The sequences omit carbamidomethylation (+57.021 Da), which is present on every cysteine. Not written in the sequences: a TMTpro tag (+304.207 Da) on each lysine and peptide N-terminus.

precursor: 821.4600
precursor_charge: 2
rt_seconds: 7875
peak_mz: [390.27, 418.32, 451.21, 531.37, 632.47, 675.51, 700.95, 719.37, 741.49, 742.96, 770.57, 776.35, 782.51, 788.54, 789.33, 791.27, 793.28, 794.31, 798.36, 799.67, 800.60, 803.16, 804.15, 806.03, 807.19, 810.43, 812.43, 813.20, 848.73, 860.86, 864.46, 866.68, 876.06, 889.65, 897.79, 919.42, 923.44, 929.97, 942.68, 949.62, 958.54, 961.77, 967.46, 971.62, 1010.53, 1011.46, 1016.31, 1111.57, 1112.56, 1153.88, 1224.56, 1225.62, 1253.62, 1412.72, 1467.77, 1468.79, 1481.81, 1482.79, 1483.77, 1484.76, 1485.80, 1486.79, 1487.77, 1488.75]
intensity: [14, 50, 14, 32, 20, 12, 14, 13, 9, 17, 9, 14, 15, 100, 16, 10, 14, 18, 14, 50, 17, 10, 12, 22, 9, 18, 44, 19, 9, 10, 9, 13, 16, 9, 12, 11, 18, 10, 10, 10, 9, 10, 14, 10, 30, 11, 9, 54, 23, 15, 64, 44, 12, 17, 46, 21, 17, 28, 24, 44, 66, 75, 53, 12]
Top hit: LLTSFTSQAVDR
Probability: 99%
Calculated monoisotopic mass: 1640.9058 Da; Error: -0.2 ppm; Intensity explained: 37%; Backbone bonds with an ion: 8 of 11; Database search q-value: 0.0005; Protein match: Pericentrin (PCNT, O95613); Protein's organism: Homo sapiens; Precursor neutral mass: 1640.905 Da; Residues the ladder does not order: S7-A9, V10-D11
Peak labels:
390.27,a1
418.32,b1
531.37,b2
632.47,b3
719.37,b4
776.35,y7
812.43,parent-H2O++
923.44,y8
949.62,b6-H2O
967.46,b6
1010.53,y9
1011.46,y9 M+1
1111.57,y10
1112.56,y10 M+1
1224.56,y11
1225.62,y11 M+1
1253.62,b9
1467.77,b11
1468.79,b11 M+1

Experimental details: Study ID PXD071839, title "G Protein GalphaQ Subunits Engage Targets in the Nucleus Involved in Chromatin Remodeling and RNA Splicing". The sample was taken from Homo sapiens. Sample details: strain: HEK293A; material: cells; extract: streptavidin pulldown of biotinylated proteins; multiplexed conditions: Galphaq(Q209L)-TurboID, Galphaq(wild type)-TurboID, TurboID-CaaX control. Cleavage enzyme: trypsin. Acquired on Orbitrap Fusion with CID. Low-resolution MS/MS; allow 0.5 m/z on fragment masses.